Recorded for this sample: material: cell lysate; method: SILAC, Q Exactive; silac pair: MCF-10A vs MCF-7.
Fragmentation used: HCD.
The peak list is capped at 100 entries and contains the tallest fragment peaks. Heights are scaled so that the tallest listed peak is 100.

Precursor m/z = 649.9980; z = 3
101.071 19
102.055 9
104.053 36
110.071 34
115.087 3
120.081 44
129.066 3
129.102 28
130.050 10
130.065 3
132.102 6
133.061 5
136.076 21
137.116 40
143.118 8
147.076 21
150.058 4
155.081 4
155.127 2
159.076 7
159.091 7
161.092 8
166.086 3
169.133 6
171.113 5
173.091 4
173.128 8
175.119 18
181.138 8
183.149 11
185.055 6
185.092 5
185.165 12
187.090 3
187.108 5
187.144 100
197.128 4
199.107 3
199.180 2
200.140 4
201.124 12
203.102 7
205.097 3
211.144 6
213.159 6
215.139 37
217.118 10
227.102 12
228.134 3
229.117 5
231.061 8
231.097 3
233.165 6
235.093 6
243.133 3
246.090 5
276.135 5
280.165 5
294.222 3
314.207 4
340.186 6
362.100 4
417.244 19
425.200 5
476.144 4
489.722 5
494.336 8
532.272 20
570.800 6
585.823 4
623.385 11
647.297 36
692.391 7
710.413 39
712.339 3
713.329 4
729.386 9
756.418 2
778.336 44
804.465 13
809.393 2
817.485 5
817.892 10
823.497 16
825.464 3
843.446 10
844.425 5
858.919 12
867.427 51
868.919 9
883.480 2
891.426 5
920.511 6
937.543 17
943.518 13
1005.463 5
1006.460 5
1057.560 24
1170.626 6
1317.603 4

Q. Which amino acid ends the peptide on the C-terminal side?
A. It is arginine (R).

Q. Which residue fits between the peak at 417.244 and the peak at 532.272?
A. The interval measures 115.028 and matches aspartate (D), residue mass 115.027.

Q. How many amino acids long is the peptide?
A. The peptide is 17 residues long.

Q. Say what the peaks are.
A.
y(1): 175.119
y(3): 417.244
y(4): 532.272
y(5): 647.297
y(6): 778.336
y(7): 891.426
y(8): 1005.463
y(14)^2+: 817.892
y(15)^2+: 867.427
b(2): 215.139
b(3): 314.207
b(9): 943.518
b(10): 1057.560
b(11)^2+: 585.823
y(15)-NH3^2+: 858.919
b(2)-H2O: 197.128
b(6)-NH3: 623.385
b(7)-NH3: 710.413
a(2): 187.144
int(IV-CO): 185.165
int(NL-CO): 200.140
int(DI-CO): 201.124
int(IV): 213.159
int(NL): 228.134
int(DI): 229.117
int(DD): 231.061
int(IE): 243.133
int(MDD): 362.100
imm. E: 102.055
imm. M: 104.053
y(8) iso1: 1006.460

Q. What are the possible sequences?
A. TIVLRGSTDNLMDDIER
P(correct): 99%
Competing matches: nothing close

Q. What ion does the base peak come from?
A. At m/z 187.144 the ion is a(2), which denotes the first 2 residues (TI), charge 1+, minus CO.

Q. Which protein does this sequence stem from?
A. T-complex protein 1 subunit theta (CCT8, P50990), residues 374 to 390.

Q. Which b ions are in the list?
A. b2, b3, b9, b10 and b11.

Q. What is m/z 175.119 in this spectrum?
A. You are looking at y(1) at m/z 175.119, which corresponds to the last residue (R), charge 1+.